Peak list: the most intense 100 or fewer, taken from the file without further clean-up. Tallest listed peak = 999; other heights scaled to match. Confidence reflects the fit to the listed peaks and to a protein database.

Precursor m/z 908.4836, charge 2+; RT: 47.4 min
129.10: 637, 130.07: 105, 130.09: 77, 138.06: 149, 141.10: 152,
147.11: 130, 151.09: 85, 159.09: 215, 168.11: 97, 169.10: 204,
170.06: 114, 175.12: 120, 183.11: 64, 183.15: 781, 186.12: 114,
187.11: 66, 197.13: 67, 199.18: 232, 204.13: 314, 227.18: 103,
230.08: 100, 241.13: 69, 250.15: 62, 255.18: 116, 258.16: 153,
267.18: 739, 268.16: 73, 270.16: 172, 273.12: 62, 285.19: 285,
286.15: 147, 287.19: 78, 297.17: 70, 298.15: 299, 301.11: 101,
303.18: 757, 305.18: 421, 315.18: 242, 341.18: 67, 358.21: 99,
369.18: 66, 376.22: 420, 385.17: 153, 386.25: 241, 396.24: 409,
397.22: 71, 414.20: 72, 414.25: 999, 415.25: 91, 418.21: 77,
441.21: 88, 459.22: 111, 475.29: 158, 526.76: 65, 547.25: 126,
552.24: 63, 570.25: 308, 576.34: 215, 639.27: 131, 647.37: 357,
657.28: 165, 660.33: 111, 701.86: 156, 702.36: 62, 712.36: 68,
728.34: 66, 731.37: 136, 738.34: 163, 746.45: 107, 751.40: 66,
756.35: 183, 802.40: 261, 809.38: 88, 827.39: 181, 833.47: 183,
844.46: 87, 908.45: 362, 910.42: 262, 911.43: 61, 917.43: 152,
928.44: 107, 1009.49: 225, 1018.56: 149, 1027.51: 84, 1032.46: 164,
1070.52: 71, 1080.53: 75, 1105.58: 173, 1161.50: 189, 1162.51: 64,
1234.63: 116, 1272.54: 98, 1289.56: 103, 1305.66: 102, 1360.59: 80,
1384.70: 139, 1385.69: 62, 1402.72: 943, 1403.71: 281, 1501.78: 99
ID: KWVPAESGQSVATVATGK (99%)
PTMs: none
Elemental formula: C80H130N22O26
Error: -0.0 ppm
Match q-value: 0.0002
From protein: Lipoprotein, putative (TDE_1072, Q73NT0)
Position in protein: 515-532
Species: Treponema denticola
Neutral mass: 1814.953 Da
Peak annotations: y1 = 147.11, y2 = 204.13, y3 = 305.18, y4 = 376.22, y5 = 475.29, y6 = 576.34, y7 = 647.37, y8 = 746.45, y9 = 833.47, y11 = 1018.56, y12 = 1105.58, y13 = 1234.63, y14 = 1305.66, y15 = 1402.72, y15++ = 701.86, y16 = 1501.78, y16++ = 751.40, b2 = 315.18, b3 = 414.25, b10 = 1070.52, y1-H2O = 129.10, y1-NH3 = 130.09, y2-H2O = 186.12, y2-NH3 = 187.11, y4-H2O = 358.21, y15-H2O = 1384.70, b2-H2O = 297.17, b2-NH3 = 298.15, b3-H2O = 396.24, b3-NH3 = 397.22, b10-H2O++ = 526.76, b14-NH3++ = 712.36, a2 = 287.19, a3 = 386.25, internal PA-CO = 141.10, internal PA = 169.10, internal VP = 197.13, internal WV-CO = 258.16, internal SGQ = 273.12, internal WV = 286.15, internal PAES = 385.17, internal PAESGQ = 570.25, W immonium = 159.09, b3 isotope = 415.25, y15++ isotope = 702.36, y15 isotope = 1403.71

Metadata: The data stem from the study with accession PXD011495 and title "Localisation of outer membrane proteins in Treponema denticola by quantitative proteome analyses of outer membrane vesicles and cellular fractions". The material is from Treponema denticola ATCC 35405. Digestion enzyme: trypsin. The data come from Q Exactive.